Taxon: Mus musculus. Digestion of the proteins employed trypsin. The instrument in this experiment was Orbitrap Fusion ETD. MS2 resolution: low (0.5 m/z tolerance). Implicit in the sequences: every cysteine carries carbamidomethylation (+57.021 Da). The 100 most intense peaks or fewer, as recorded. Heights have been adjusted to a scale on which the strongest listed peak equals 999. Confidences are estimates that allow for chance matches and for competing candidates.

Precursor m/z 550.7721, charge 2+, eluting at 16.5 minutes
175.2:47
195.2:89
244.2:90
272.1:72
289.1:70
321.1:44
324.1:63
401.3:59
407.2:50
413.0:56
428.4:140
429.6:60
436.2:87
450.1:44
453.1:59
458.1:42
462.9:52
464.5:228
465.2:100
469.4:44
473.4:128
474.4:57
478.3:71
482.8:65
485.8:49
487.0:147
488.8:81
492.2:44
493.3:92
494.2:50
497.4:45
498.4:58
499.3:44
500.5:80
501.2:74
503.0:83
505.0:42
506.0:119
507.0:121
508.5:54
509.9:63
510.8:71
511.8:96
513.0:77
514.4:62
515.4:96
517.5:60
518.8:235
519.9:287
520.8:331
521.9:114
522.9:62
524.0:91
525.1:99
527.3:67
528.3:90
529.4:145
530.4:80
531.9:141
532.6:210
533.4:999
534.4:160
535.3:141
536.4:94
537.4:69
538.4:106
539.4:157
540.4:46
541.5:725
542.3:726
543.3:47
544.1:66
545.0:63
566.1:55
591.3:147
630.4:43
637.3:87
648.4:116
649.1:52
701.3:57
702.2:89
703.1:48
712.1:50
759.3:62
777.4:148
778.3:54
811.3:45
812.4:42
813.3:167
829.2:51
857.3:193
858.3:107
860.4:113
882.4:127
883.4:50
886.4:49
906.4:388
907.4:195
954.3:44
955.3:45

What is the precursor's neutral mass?
Mass (neutral) 1099.530 Da, computed as (m/z − 1.00728) × 2.

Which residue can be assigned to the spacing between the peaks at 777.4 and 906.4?
Observed 129.0, residue mass 129.0, matched to glutamate (E).

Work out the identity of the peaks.
b2 195.2, y2 244.2, b3 324.1, y3 407.2, b4 453.1, y5 535.3, precursor-H2O++ 541.5, y6-H2O 630.4, b6 637.3, y6 648.4, y7-H2O 759.3, y7 777.4, y7 isotope 778.3, b8 857.3, b8 isotope 858.3, y8 906.4, y8 isotope 907.4

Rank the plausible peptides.
1. GHEELAGYPK | 0.99

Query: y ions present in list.
y2, y3, y5, y6, y7 and y8.

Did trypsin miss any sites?
None present.